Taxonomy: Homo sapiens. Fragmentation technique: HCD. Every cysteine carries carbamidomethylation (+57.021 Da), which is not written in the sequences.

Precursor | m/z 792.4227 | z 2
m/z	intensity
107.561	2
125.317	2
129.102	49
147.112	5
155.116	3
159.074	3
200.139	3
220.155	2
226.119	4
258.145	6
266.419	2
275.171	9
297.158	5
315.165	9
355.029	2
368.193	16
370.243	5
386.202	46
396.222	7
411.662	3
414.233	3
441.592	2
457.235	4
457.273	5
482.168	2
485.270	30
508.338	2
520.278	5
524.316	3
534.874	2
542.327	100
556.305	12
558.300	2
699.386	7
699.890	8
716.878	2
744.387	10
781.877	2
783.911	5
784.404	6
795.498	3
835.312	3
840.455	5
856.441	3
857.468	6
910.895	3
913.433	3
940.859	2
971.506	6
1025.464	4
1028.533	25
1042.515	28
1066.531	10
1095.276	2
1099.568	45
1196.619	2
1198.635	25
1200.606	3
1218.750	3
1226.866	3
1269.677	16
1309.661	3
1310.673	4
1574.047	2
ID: DAKAVAGNISDPGLQK, 99%
Modifications: none
Chemical formula: C67H114N20O24
Matched intensity: 83%
Backbone bonds with an ion: 11 of 15
Organism: Homo sapiens
Residues the ladder does not order: D1-A2, S10-D11, P12-L14
Peak annotations: {"y1": 147.112, "y2": 275.171, "y5": 542.327, "y7": 744.387, "y8": 857.468, "y9": 971.506, "y10": 1028.533, "y11": 1099.568, "y12": 1198.635, "y13": 1269.677, "y14²⁺": 699.386, "b3": 315.165, "b4": 386.202, "b5": 485.270, "b6": 556.305, "b9": 840.455, "b11": 1042.515, "b14": 1309.661, "y1-H2O": 129.102, "y2-NH3": 258.145, "y3-H2O": 370.243, "b3-H2O": 297.158, "b4-H2O": 368.193, "a2": 159.074, "a5": 457.273, "p-NH3²⁺": 783.911, "internal AK": 200.139, "internal PGLQ": 396.222, "y14²⁺ 13C": 699.890, "b14 13C": 1310.673}